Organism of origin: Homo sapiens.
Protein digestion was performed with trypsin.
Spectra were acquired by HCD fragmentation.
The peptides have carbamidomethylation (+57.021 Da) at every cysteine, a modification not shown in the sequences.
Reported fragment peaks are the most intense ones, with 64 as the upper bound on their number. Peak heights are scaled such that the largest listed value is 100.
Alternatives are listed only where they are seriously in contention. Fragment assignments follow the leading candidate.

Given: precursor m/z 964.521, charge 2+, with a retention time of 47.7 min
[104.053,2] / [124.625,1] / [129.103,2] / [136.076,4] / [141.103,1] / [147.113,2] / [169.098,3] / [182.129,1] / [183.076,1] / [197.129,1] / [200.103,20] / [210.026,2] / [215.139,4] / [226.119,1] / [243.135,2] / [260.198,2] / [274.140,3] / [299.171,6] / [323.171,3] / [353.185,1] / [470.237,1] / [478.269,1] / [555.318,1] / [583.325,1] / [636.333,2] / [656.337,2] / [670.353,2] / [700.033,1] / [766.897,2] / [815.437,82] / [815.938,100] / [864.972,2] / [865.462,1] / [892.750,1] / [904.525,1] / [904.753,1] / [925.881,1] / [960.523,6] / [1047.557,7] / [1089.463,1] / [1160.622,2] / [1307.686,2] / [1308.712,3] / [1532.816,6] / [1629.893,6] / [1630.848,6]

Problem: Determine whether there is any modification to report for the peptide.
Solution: None.

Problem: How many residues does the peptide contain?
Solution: 18 residues in total.

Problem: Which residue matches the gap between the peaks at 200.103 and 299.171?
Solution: Difference 99.068, in line with valine (V) (residue mass 99.068).

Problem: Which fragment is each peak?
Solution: [(147.113, "y1 +K"), (260.198, "y2 +L"), (478.269, "y4 +SM"), (636.333, "y6 +SA"), (960.523, "y9 +PQV"), (1047.557, "y10 +S"), (1160.622, "y11 +I"), (1307.686, "y12 +F"), (1532.816, "y14 +PQ"), (766.897, "y14(2+)"), (1629.893, "y15 +P"), (815.437, "y15(2+)"), (864.972, "y16(2+) +V"), (200.103, "b2 +AQ"), (299.171, "b3 +V"), (129.103, "y1-H2O"), (183.076, "b2-NH3"), (197.129, "int VP"), (226.119, "int PQ"), (323.171, "int PPQ"), (470.237, "int PPQF"), (583.325, "int PPQFI"), (670.353, "int PPQFIS"), (104.053, "imm. M"), (815.938, "y15(2+)+i")]

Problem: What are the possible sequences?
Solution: AQVPPQFISPQVSASMLK
P(correct): 0.99

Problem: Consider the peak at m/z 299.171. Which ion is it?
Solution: The peak at m/z 299.171 belongs to b3, i.e. the first 3 residues (AQV), charge 1+.

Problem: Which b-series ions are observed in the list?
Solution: b2 and b3.

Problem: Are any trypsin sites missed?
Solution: No missed sites.

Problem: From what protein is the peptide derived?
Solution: Trinucleotide repeat-containing gene 6B protein (TNRC6B, Q9UPQ9), residues 1226 to 1243.